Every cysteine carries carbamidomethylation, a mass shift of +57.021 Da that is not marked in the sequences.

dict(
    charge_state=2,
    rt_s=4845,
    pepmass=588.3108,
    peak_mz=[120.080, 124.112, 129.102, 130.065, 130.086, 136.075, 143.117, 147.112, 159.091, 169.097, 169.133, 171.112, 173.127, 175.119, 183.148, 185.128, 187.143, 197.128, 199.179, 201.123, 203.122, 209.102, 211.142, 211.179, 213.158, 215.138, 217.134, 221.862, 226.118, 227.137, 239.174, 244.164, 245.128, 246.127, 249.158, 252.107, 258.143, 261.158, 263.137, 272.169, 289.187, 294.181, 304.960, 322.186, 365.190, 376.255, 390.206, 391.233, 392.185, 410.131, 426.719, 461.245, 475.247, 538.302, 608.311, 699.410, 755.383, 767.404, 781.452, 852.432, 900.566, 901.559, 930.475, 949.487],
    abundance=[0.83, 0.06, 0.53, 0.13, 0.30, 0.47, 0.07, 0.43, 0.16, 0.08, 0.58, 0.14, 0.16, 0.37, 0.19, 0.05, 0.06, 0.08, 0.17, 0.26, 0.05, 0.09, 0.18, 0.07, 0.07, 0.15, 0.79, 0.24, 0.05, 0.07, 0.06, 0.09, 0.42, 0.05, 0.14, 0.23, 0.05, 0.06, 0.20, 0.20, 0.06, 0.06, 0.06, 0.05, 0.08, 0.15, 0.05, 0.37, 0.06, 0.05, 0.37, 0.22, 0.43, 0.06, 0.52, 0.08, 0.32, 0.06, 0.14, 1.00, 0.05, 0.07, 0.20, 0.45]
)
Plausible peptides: {"(+42.01)-ALPPFFAQSR": "99%"}
Modifications: acetylation on the N-terminus
Formula: C56H82N14O14
Precursor error: -5.5 ppm
Share of listed intensity explained: 35%
Cleavages seen: 7 of 9
Protein match: Programmed cell death protein 7 (Pdcd7, Q9WTY1)
Residues: 2-11
Measured neutral mass: 1174.607 Da
Order taken from the database: A1-L2, Q8-S9
Annotated peaks: 175.119 -> y1, 390.206 -> y3, 461.245 -> y4, 608.311 -> y5, 755.383 -> y6, 852.432 -> y7, 426.719 -> y7(2+), 949.487 -> y8, 475.247 -> y8(2+), 227.137 -> b2, 120.080 -> Imm-F

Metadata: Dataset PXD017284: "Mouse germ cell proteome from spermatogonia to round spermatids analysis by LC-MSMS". Origin (species): Mus musculus. Sample details: material: male germ cells; fraction: fraction 5. The protein sample was treated with trypsin for digestion. Spectra were recorded on Q Exactive HF using HCD fragmentation.